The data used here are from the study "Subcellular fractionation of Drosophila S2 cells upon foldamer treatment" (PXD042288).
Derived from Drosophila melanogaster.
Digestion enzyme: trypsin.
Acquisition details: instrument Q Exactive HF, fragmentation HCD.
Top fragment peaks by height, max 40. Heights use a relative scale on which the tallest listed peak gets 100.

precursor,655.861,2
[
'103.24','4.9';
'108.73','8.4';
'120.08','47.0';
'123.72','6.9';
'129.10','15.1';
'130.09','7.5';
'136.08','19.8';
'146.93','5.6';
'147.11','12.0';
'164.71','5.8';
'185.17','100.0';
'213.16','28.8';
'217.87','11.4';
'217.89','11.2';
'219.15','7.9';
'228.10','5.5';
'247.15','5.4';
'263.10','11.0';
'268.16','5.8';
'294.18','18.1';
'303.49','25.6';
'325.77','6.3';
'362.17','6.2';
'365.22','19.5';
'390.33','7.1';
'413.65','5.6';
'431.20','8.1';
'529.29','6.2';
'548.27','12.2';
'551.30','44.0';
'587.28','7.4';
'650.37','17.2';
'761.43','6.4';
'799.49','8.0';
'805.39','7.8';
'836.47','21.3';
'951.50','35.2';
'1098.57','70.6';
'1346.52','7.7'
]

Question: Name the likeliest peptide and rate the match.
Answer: {"LVFDSVVWAFK": "99%"}

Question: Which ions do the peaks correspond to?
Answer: 120.08 imm. F | 129.10 y1-H2O | 130.09 y1-NH3 | 147.11 y1 | 185.17 a2 | 213.16 b2 | 219.15 VF-CO internal | 247.15 VF internal | 263.10 FD internal | 294.18 y2 | 362.17 VFD internal | 365.22 y3 | 551.30 y4 | 650.37 y5 | 836.47 y7 | 951.50 y8 | 1098.57 y9

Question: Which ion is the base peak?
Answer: For m/z 185.17, the assignment is a2: the first 2 residues (LV), charge 1+, minus CO.